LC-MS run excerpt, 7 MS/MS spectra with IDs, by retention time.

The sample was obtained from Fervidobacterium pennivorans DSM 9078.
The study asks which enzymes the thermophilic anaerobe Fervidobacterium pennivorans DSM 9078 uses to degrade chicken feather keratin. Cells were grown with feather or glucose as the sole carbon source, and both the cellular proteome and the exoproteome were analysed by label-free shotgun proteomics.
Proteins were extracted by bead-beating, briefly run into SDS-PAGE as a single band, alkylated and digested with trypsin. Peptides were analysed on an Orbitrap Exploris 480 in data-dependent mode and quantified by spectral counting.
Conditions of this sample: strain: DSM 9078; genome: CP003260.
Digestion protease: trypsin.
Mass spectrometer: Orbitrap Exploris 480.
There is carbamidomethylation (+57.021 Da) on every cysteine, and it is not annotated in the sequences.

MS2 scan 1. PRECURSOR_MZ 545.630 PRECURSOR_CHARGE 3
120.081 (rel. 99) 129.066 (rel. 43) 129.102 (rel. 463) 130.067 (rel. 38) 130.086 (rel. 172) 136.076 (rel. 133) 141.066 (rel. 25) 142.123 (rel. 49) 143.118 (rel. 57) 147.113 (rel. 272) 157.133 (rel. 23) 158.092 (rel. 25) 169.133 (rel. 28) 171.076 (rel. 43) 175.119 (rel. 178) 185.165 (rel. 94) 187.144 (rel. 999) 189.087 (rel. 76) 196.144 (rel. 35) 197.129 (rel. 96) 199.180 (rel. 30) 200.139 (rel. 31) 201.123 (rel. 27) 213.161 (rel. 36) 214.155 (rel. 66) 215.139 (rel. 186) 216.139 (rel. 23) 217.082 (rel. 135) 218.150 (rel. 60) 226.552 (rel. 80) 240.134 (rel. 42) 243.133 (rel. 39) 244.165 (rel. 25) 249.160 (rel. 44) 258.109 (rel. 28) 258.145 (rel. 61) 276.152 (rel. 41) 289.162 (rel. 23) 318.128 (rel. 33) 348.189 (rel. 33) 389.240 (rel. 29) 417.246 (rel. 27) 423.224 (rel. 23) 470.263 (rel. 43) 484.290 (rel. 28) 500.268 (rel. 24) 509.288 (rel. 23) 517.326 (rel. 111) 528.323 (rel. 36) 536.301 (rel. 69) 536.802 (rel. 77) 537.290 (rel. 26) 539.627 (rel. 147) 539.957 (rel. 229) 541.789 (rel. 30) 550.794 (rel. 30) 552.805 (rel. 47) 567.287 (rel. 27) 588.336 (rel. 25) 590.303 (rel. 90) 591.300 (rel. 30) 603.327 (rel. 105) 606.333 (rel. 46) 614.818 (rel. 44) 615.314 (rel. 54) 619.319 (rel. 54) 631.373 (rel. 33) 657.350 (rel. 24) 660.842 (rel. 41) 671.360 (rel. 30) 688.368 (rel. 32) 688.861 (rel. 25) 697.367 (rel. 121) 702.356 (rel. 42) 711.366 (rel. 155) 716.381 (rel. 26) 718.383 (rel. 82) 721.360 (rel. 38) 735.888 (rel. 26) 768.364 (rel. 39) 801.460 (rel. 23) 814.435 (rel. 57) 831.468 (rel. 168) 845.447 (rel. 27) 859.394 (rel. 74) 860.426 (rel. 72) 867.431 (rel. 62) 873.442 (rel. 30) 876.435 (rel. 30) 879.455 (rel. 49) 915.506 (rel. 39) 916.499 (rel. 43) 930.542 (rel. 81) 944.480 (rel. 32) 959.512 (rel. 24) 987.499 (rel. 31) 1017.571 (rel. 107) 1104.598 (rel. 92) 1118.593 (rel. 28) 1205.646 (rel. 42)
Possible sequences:
1. QLGERYEKLEIEK - 99%
Chemical formula: C72H119N19O24; Bond coverage: 6 of 12; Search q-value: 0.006; From protein: protein-glutamate methylesterase (Ferpe_1329, H9UD13)
Fragment matches:
mz,ion
129.102,y1-H2O
130.067,y2-NH3^2
130.086,y1-NH3
136.076,imm Y
147.113,y1
214.155,a2
258.145,y2-H2O
276.152,y2
389.240,y3
500.268,y4-H2O
539.627,precursor-H2O^3
539.957,precursor-NH3^3
550.794,b9-NH3^2
567.287,b5-NH3
614.818,b10-H2O^2
615.314,b10-NH3^2
631.373,y5
671.360,b11-H2O^2
688.368,y11-H2O^2
688.861,y11-NH3^2
697.367,y11^2
735.888,b12-H2O^2
859.394,b7-NH3
876.435,b7
987.499,b8-NH3
Likely also present: TITDTSSVIVRDNSK (3+, m/z 545.96): b2 215.139, y3 348.189, y5 619.319, y6 718.383, y7 831.468, y8 930.542, y9 1017.571, y10 1104.598, y11 1205.646

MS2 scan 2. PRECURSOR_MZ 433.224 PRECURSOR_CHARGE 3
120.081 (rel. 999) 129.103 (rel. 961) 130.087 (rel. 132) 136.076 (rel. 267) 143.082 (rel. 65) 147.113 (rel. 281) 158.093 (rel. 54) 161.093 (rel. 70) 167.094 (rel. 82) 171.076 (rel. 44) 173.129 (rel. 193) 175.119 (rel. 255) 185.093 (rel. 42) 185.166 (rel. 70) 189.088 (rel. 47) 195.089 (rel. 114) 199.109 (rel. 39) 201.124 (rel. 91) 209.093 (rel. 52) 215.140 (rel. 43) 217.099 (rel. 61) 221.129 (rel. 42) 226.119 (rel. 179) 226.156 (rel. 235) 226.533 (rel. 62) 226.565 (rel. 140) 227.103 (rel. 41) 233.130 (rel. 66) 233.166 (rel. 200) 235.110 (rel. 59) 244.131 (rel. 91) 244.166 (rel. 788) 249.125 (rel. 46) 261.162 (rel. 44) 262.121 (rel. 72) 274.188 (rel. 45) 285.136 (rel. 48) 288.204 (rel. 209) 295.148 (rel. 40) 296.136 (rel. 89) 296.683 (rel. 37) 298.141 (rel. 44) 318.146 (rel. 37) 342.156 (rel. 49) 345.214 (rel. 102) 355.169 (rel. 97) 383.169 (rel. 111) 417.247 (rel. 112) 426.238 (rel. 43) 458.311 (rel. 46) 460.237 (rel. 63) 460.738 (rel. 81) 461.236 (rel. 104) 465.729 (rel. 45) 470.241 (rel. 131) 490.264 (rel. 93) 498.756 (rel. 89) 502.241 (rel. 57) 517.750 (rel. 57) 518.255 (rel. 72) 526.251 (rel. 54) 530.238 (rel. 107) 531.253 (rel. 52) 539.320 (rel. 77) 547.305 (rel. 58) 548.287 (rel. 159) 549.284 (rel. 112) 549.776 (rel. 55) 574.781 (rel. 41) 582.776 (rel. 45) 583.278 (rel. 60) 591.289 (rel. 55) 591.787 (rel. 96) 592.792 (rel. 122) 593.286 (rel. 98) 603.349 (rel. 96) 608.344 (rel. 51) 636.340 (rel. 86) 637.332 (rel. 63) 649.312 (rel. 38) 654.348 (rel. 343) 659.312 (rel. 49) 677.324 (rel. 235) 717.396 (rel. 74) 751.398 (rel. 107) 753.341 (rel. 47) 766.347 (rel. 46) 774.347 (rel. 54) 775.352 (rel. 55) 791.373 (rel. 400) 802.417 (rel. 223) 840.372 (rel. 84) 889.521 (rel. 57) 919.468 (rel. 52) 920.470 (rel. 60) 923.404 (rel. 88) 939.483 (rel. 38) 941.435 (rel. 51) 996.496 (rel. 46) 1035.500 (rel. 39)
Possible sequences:
1. ISTGHFFYTPK - 99%
Chemical formula: C63H88N14O16; Bond coverage: 8 of 10; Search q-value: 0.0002; From protein: Phytoene dehydrogenase-like oxidoreductase (Ferpe_1066, H9UCD0)
Fragment matches:
mz,ion
120.081,imm F
129.103,y1-H2O
130.087,y1-NH3
136.076,imm Y
147.113,y1
173.129,a2
201.124,b2
226.156,y2-H2O
244.166,y2
296.136,int TGH
342.156,int GHF
345.214,y3
383.169,int STGH
461.236,y7-H2O^2
470.241,y7^2
490.264,y4-H2O
498.756,y8^2
592.792,y10^2
637.332,y5-H2O
802.417,y6
939.483,y7
996.496,y8
Likely also present: LFDKNEMELR (3+, m/z 432.22): y1 175.119, b2 261.162, y2 288.204, y3 417.247, y4 548.287, y6 791.373, y7 919.468

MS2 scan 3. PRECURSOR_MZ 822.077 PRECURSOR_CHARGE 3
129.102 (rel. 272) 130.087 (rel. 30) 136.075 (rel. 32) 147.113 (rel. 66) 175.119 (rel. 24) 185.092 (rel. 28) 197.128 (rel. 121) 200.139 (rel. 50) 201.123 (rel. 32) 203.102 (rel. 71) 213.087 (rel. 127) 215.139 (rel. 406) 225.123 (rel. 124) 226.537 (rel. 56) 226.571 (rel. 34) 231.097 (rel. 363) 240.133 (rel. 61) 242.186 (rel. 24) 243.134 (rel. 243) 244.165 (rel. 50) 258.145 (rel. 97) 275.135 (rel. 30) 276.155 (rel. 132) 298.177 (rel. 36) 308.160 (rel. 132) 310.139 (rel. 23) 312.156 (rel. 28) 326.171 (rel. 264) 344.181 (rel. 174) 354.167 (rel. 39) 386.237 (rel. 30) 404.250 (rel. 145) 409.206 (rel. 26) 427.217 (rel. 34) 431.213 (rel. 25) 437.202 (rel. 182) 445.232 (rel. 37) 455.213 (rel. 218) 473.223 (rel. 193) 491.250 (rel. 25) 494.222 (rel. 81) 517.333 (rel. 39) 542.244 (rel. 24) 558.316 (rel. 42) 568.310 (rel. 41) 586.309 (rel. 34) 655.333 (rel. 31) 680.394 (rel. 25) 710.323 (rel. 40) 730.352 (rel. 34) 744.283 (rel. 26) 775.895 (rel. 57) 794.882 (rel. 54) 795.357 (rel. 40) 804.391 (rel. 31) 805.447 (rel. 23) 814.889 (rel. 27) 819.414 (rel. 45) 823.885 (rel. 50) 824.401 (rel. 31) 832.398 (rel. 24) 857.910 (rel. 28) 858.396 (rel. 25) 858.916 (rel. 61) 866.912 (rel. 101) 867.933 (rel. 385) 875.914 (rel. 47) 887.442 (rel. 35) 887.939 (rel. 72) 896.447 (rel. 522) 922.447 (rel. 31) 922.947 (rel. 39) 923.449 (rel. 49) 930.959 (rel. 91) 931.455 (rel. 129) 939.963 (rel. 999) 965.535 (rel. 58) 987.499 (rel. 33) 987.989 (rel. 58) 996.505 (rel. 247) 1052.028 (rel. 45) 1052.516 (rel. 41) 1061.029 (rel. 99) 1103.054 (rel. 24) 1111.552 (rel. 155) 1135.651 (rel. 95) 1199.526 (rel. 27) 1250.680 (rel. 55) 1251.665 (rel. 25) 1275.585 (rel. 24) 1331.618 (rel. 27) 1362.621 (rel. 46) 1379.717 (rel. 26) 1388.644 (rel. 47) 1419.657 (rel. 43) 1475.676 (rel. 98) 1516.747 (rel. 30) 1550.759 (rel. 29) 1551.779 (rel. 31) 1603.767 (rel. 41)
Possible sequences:
1. ELTEISGPSGNEDAVREYIKEK - 99%
Chemical formula: C105H170N28O40; Bond coverage: 17 of 21; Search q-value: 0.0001; From protein: Peptidase family protein (Ferpe_1344, H9UD28)
Fragment matches:
mz,ion
129.102,y1-H2O
130.087,y1-NH3
136.075,imm Y
147.113,y1
185.092,int PS
201.123,int IS
203.102,int TE-CO
213.087,int TE-H2O
215.139,a2
225.123,b2-H2O
231.097,int TE
242.186,int IK
243.134,b2
258.145,y2-H2O
276.155,y2
326.171,b3-H2O
344.181,b3
386.237,y3-H2O
404.250,y3
431.213,int TEIS
445.232,a4
455.213,b4-H2O
473.223,b4
517.333,y4
558.316,a5
586.309,b5
655.333,b6-H2O
680.394,y5
730.352,b7
775.895,y13^2
819.414,y14^2
867.933,y15^2
887.442,y16-H2O^2
887.939,y16-NH3^2
896.447,y16^2
930.959,y17-H2O^2
931.455,y17-NH3^2
939.963,y17^2
965.535,y7
987.499,y18-H2O^2
987.989,y18-NH3^2
996.505,y18^2
1052.028,y19-H2O^2
1052.516,y19-NH3^2
1061.029,y19^2
1111.552,y20^2
1135.651,y9
1250.680,y10
1379.717,y11
1550.759,y13

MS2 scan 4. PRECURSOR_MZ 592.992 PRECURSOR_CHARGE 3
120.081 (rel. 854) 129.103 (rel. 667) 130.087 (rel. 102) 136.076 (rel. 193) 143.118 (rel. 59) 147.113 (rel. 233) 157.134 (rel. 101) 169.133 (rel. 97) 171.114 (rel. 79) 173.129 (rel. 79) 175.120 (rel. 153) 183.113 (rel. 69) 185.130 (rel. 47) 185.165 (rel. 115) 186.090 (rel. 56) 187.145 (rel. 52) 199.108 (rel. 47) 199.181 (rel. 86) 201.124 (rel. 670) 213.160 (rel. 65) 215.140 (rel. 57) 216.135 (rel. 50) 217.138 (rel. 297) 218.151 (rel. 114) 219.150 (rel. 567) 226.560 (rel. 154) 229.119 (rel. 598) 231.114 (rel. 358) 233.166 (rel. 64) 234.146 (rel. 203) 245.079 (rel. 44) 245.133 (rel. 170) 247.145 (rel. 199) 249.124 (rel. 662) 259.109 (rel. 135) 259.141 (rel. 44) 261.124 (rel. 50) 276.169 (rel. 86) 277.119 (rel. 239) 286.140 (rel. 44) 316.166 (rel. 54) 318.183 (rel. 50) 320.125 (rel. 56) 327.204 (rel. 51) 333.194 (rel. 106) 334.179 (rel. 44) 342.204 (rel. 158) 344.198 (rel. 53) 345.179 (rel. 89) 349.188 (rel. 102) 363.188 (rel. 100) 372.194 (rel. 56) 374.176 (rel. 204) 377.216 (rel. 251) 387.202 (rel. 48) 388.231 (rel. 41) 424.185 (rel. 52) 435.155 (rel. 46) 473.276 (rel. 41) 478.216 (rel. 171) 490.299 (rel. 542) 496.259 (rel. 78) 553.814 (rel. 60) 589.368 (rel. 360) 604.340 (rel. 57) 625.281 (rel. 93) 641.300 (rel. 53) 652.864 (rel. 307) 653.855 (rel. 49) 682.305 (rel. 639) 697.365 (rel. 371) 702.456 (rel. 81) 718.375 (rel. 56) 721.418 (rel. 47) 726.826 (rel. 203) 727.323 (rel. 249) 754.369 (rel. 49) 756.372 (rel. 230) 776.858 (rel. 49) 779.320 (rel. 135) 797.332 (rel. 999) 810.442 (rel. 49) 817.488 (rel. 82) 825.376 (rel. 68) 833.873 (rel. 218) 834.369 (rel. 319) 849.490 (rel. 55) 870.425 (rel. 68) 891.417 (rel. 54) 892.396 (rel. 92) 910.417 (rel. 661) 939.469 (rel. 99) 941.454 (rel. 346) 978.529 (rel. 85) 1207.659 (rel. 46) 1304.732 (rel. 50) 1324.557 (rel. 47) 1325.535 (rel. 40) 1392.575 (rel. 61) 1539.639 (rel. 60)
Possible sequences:
1. DLLMPTKEQIQYVAK - 99%
Chemical formula: C80H133N19O24S; Bond coverage: 10 of 14; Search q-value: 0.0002; From protein: Fe-S oxidoreductase (Ferpe_1198, H9UCP3)
Fragment matches:
mz,ion
129.103,y1-H2O
130.087,y1-NH3
136.076,imm Y
147.113,y1
201.124,a2
218.151,y2
229.119,b2
342.204,b3
553.814,y9^2
604.340,y10^2
652.864,y11^2
718.375,y12^2
721.418,y6
849.490,y7
978.529,y8
1207.659,y10
1304.732,y11

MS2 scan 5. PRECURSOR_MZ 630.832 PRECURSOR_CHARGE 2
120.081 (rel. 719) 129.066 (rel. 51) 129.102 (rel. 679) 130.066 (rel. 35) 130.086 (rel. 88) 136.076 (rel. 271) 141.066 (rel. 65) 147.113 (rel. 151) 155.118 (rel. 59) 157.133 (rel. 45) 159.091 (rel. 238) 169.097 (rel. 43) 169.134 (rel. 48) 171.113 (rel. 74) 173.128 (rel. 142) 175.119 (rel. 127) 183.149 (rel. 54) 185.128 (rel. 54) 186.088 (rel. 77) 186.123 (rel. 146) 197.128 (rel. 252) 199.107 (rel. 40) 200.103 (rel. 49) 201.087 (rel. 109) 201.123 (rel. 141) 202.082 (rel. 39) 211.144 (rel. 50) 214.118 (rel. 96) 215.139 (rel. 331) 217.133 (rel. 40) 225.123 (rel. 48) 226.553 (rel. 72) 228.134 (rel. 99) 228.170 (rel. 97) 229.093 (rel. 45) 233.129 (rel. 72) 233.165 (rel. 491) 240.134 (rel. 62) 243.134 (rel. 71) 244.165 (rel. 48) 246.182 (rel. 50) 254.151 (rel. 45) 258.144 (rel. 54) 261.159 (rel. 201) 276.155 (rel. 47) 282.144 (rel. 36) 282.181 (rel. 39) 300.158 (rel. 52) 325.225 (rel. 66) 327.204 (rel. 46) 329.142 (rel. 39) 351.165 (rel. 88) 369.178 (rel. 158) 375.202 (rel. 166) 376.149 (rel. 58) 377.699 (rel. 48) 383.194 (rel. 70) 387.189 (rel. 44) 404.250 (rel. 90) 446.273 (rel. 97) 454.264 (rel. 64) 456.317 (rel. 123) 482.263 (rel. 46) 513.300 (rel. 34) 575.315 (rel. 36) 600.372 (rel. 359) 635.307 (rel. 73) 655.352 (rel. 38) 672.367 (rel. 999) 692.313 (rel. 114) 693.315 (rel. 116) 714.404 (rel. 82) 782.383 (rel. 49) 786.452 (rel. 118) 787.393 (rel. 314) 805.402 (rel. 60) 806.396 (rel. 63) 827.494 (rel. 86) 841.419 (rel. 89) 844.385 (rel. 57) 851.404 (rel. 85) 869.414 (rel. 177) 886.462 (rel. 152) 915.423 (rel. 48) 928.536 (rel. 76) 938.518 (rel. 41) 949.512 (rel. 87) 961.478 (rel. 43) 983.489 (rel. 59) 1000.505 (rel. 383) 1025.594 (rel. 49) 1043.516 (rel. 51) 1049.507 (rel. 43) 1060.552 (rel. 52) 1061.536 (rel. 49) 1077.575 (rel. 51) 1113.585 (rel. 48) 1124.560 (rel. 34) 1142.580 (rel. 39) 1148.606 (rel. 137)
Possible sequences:
1. FLNVDPESAIR - 99%
Chemical formula: C56H89N15O18; Bond coverage: 8 of 10; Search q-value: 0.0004; From protein: MazG family protein (Ferpe_1281, H9UCW8)
Fragment matches:
mz,ion
120.081,imm F
175.119,y1
233.165,a2
261.159,b2
327.204,int LNV
375.202,b3
446.273,y4
575.315,y5
672.367,y6
787.393,y7
886.462,y8
1000.505,y9
1113.585,y10

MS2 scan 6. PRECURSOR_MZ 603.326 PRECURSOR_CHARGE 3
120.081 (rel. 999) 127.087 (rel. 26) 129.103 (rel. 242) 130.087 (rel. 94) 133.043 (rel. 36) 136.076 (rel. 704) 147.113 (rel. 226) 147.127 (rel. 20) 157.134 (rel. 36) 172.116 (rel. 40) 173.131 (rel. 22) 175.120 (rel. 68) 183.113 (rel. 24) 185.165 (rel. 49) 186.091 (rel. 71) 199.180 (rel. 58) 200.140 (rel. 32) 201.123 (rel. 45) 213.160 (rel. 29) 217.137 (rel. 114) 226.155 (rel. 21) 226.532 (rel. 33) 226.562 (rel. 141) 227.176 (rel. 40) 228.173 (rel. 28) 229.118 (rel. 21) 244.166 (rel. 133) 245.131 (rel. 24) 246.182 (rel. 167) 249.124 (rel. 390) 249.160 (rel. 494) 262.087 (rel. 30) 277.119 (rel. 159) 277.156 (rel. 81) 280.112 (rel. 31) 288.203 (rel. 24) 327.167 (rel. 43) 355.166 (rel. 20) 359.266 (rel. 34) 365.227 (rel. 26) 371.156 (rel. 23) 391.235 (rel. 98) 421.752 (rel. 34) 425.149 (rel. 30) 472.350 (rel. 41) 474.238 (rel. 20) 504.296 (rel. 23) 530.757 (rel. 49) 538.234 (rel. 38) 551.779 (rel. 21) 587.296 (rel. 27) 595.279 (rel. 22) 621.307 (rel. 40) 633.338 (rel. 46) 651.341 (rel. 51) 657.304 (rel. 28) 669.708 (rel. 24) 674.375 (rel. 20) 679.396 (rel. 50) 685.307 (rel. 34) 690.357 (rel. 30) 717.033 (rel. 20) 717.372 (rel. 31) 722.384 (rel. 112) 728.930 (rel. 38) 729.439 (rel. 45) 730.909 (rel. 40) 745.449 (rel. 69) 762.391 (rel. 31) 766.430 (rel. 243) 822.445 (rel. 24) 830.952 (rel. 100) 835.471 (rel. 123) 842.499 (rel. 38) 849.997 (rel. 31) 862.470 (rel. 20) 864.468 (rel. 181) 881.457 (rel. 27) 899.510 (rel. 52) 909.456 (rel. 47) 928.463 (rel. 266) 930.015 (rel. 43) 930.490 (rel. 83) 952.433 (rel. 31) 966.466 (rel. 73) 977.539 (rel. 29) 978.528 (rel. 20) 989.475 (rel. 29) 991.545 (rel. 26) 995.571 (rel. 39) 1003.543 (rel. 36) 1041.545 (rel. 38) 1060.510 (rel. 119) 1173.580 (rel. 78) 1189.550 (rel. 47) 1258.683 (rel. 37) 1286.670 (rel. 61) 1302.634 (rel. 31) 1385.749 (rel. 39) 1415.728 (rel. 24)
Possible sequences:
1. FEALRYEGPGTDLIVK - 99%
Chemical formula: C83H130N20O25; Bond coverage: 11 of 15; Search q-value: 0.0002; From protein: Leucyl aminopeptidase (Aminopeptidase T) (Ferpe_0941, H9UC08)
Fragment matches:
mz,ion
120.081,imm F
129.103,y1-H2O
130.087,y1-NH3
136.076,imm Y
147.113,y1
185.165,int IV-CO
199.180,int LI-CO
201.123,int DL-CO
213.160,int IV
227.176,int LI
228.173,y2-H2O
229.118,int DL
246.182,y2
249.124,a2
277.119,b2
359.266,y3
371.156,int PGTD
421.752,y8^2
472.350,y4
504.296,int ALRY
551.779,b10-H2O^2
674.375,y12^2
730.909,y13^2
745.449,y7
762.391,b6-H2O
766.430,y14^2
822.445,y15-NH3^2
830.952,y15^2
842.499,y8
881.457,a7
899.510,y9
909.456,b7
966.466,b8
Likely also present: YLGGM[Oxidation]YIFPK (2+, m/z 602.81): y2 244.166, b2 277.156, y3 391.235, b5 538.234, y8 928.463, y9 1041.545

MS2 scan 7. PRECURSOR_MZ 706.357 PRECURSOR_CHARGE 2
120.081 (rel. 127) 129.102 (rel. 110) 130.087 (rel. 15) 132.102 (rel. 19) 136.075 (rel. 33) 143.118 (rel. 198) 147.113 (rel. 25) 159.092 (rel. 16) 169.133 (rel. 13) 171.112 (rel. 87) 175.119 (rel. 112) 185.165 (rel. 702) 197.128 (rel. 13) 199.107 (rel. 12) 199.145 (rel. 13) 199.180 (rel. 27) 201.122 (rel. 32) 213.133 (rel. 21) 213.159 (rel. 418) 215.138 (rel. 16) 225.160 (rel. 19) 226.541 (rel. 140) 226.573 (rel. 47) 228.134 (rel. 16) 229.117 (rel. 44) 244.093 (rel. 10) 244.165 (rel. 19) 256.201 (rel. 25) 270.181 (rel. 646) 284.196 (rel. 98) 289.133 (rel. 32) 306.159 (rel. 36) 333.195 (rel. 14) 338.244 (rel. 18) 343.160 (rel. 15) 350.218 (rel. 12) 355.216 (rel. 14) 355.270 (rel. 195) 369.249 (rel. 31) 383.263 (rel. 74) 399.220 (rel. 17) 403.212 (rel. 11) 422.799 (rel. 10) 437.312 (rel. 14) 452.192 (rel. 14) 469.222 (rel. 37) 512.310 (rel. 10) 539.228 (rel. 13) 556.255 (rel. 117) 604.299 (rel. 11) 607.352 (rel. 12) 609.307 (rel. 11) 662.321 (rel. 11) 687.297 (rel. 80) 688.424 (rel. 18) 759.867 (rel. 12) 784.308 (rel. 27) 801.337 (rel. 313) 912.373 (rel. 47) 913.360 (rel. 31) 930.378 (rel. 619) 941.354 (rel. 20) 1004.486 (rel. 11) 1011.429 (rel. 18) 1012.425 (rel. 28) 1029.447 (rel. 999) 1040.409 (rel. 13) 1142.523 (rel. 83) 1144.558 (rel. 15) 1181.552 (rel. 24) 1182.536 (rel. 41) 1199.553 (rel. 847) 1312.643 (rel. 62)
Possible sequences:
1. VLGIVENMSYMR - 99%
Chemical formula: C61H102N16O18S2; Bond coverage: 11 of 11; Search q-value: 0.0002; From protein: Iron-sulfur cluster carrier protein (Ferpe_0461, H9UAQ7)
Fragment matches:
mz,ion
136.075,imm Y
143.118,int LG-CO
171.112,int LG
175.119,y1
185.165,a2
201.122,int VE-CO
213.159,b2
229.117,int VE
244.093,int EN
270.181,b3
284.196,int LGI
289.133,y2-NH3
306.159,y2
343.160,int VEN
355.270,a4
383.263,b4
452.192,y3-NH3
469.222,y3
539.228,y4-NH3
556.255,y4
687.297,y5
784.308,y6-NH3
801.337,y6
912.373,y7-H2O
913.360,y7-NH3
930.378,y7
1011.429,y8-H2O
1012.425,y8-NH3
1029.447,y8
1142.523,y9
1181.552,y10-H2O
1182.536,y10-NH3
1199.553,y10
1312.643,y11